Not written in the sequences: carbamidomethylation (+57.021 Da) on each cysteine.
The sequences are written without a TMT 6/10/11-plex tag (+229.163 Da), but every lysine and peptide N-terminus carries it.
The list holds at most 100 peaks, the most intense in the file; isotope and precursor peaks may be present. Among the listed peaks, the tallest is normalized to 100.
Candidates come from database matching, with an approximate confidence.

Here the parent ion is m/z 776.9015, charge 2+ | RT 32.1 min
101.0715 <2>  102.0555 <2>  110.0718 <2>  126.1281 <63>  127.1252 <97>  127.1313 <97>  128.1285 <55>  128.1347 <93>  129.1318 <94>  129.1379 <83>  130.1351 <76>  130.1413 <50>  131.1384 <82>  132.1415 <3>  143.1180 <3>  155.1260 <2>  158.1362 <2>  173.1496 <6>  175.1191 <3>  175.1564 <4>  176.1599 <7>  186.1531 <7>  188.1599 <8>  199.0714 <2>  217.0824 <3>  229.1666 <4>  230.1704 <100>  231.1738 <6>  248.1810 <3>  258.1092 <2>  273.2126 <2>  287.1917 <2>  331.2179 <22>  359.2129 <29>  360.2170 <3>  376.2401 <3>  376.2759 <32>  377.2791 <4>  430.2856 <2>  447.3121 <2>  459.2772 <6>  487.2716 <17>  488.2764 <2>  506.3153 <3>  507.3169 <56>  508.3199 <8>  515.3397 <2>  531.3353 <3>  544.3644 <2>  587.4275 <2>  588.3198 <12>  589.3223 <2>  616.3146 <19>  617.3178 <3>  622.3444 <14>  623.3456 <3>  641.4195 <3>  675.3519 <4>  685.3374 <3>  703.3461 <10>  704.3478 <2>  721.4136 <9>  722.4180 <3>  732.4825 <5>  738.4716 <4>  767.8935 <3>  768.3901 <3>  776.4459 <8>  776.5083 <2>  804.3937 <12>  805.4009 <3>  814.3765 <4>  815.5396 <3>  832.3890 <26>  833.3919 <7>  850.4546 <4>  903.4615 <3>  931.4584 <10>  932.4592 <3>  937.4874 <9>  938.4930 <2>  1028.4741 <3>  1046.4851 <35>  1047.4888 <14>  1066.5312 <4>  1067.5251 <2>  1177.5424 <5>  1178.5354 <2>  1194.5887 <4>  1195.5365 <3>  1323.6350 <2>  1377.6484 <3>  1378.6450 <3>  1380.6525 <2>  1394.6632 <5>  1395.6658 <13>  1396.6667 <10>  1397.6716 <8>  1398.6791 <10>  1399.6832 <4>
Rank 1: EQESEVDMK
Match probability: 99%
Mass error: +1.8 ppm | Share of listed intensity explained: 89% | Cleavages seen: 8 of 8 | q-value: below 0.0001 | Protein match: NADH dehydrogenase [ubiquinone] iron-sulfur protein 8, mitochondrial (Ndufs8, Q8K3J1) | Protein positions: 43-51 | Species: Mus musculus | Observed mass: 1551.788 Da | Order not fixed by the main ion series: none
Matched peaks:
- imm. Q, 101.0715
- imm. E, 102.0555
- tag reporter, 126.1281
- tag reporter, 127.1252
- tag reporter, 127.1313
- tag reporter, 128.1285
- tag reporter, 128.1347
- tag reporter, 129.1318
- tag reporter, 129.1379
- tag reporter, 130.1351
- tag reporter, 130.1413
- tag reporter, 131.1384
- tag reporter 13C, 132.1415
- internal ES-H2O, 199.0714
- internal ES, 217.0824
- tag ion, 230.1704
- tag ion 13C, 231.1738
- internal QE, 258.1092
- a1, 331.2179
- b1, 359.2129
- b1 13C, 360.2170
- y1, 376.2759
- y1 13C, 377.2791
- a2, 459.2772
- b2, 487.2716
- b2 13C, 488.2764
- y2, 507.3169
- y2 13C, 508.3199
- a3, 588.3198
- a3 13C, 589.3223
- b3, 616.3146
- b3 13C, 617.3178
- y3, 622.3444
- y3 13C, 623.3456
- a4, 675.3519
- b4-H2O, 685.3374
- b4, 703.3461
- b4 13C, 704.3478
- y4, 721.4136
- y4 13C, 722.4180
- prec-H2O++, 767.8935
- prec-H2O++ 13C, 768.3901
- a5, 804.3937
- a5 13C, 805.4009
- b5-H2O, 814.3765
- b5, 832.3890
- b5 13C, 833.3919
- y5, 850.4546
- a6, 903.4615
- b6, 931.4584
- b6 13C, 932.4592
- y6, 937.4874
- y6 13C, 938.4930
- b7-H2O, 1028.4741
- b7, 1046.4851
- b7 13C, 1047.4888
- y7, 1066.5312
- y7 13C, 1067.5251
- y8, 1194.5887
Further peaks fit a co-eluting peptide: KVEPPPAK, 2+, precursor 777.01. Ions: y2 447.3121, y3 544.3644, y4 641.4195, y5 738.4716, b3 815.5396

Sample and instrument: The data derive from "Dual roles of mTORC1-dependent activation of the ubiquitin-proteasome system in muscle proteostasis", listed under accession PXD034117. The sample was prepared from Mus musculus. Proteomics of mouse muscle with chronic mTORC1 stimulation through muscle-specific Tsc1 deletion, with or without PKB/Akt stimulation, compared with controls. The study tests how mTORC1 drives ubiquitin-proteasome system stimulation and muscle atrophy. The sample: material: skeletal muscle. Digestion was done with trypsin. Instrument for these spectra: Q Exactive HF.